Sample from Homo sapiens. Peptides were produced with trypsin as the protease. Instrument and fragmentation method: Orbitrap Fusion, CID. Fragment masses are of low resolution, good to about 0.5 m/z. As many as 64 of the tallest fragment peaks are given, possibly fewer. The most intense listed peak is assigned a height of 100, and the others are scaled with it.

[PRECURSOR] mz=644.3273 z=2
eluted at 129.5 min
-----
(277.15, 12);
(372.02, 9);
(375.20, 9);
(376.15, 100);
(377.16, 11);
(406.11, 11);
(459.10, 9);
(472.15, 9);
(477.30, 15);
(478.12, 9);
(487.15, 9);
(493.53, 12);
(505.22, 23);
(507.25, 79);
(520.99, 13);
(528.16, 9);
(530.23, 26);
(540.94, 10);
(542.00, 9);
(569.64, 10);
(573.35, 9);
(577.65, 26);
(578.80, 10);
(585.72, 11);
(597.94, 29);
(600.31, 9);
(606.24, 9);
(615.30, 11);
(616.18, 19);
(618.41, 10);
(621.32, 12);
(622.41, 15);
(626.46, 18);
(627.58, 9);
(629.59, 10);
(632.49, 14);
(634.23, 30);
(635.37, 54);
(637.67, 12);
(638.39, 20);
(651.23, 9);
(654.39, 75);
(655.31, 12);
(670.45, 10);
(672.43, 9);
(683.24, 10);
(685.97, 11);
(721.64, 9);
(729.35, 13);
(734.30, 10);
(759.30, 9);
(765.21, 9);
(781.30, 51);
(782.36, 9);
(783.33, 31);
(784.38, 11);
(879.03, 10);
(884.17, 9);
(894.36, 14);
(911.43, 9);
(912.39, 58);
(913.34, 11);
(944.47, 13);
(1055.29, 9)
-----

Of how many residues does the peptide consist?
Residues: 8.

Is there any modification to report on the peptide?
Yes, it has a TMT 6/10/11-plex tag on K8.

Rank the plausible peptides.
LDFEEFMK(tmt) (confidence 0.99)

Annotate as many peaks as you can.
376.15 → b(3) or y(1)
487.15 → b(4)-H2O
505.22 → b(4)
507.25 → y(2)
530.23 → y(6)²⁺
616.18 → b(5)-H2O
634.23 → b(5)
635.37 → prec-H2O²⁺
654.39 → y(3)
655.31 → y(3) iso1
781.30 → b(6)
782.36 → b(6) iso1
783.33 → y(4)
784.38 → y(4) iso1
894.36 → b(7)-H2O
912.39 → y(5)
913.34 → y(5) iso1